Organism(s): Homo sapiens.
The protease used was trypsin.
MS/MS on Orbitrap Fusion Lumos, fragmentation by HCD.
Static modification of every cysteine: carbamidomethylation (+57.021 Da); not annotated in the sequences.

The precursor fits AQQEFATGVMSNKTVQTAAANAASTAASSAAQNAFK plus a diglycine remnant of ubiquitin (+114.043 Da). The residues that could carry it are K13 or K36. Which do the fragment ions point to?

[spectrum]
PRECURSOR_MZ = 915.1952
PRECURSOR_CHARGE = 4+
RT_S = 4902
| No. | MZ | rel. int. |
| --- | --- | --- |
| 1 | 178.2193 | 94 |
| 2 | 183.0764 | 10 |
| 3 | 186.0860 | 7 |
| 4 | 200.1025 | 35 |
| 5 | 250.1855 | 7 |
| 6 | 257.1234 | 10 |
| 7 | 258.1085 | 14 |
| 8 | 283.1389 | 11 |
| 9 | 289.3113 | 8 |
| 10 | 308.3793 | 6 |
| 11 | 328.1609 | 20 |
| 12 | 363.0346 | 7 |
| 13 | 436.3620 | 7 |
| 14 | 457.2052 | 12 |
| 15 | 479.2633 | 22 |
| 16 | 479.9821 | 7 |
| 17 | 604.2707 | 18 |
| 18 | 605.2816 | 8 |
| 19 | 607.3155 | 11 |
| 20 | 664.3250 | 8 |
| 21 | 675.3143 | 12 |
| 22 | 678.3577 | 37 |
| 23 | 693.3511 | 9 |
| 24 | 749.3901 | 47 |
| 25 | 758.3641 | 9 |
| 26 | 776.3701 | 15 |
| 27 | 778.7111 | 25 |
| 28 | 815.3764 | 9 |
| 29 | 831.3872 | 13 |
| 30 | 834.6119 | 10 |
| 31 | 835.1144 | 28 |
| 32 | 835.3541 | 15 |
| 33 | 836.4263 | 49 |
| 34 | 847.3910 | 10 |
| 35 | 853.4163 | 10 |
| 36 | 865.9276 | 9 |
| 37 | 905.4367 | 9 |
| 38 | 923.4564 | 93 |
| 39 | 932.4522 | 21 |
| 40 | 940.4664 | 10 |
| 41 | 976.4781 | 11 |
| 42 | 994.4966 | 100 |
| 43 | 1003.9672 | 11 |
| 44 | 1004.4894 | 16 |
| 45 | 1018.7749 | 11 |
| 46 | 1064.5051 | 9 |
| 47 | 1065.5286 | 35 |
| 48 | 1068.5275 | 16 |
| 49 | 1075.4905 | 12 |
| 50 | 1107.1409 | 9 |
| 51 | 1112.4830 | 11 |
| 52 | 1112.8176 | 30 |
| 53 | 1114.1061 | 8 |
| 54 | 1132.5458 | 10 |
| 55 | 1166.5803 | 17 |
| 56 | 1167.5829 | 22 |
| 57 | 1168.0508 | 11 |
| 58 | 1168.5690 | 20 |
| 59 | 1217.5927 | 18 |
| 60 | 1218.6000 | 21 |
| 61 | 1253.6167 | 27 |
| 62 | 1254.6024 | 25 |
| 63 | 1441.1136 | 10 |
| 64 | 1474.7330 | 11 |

What is seen for y8 at 836.4263, y9 at 923.4564 and y10 at 994.4966 fits K13 and does not fit K36. AQQEFATGVMSNK(gg)TVQTAAANAASTAASSAAQNAFK, with K13 as the site.

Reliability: 99%
Explained peaks:
994.50	y10
923.46	y9
836.43	y8
749.39	y7
678.36	y6
1065.53	y11
200.10	b2
1253.62	y13
1254.60	y25++
479.26	y4
1167.58	b22++
932.45	b9
328.16	b3
604.27	b5
1166.58	y12
776.37	b7
258.11	int(QE)
457.21	b4
675.31	b6
607.32	y5
1003.97	b18++
976.48	y21++
183.08	b2-NH3
853.42	y19-NH3++
257.12	int(QQ)
815.38	b8-H2O
905.44	y9-H2O
186.09	int(AN)